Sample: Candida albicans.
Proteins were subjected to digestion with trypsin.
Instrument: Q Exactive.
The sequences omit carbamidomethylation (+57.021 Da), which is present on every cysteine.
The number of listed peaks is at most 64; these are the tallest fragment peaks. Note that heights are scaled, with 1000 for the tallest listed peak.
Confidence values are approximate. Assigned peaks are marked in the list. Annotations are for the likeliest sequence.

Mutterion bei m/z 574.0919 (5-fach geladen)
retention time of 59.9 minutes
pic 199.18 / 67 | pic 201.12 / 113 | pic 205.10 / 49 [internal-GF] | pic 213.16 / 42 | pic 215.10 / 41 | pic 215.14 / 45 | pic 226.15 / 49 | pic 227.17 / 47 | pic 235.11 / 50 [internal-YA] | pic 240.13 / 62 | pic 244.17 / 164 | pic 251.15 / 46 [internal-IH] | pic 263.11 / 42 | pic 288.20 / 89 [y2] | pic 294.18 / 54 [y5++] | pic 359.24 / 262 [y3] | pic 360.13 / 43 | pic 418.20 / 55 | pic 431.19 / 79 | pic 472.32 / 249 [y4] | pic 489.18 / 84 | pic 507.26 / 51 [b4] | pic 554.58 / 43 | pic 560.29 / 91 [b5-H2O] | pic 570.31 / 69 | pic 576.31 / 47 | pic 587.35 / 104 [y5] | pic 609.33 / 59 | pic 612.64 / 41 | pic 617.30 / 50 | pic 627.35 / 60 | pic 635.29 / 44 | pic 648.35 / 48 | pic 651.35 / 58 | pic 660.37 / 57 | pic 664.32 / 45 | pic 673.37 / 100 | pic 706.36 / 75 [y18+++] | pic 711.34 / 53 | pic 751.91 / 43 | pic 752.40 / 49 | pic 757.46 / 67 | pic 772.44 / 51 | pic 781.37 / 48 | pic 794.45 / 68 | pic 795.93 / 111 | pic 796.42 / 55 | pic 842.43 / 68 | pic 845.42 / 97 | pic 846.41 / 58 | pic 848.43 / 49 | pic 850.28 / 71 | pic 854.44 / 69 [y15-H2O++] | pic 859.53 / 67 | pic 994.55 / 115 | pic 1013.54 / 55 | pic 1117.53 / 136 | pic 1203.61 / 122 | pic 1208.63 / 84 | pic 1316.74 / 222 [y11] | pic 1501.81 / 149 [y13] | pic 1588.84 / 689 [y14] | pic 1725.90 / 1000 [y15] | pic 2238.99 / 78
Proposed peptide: SQKYADGFMIHSGQPTRDFIDIAIR 90%
Mods: none | Chemical formula: C127H196N36O38S | Monoisotopic mass: 2865.4232 Da | Error: -0.0 ppm | Intensity explained: 50% | Protein: Small ribosomal subunit protein uS3 (RPS3, A0A1D8PSV5) | Order not fixed by the main ion series: S1-Y4, A5-G7, F8-I10, G13-Q14, P15-I20, I24-R25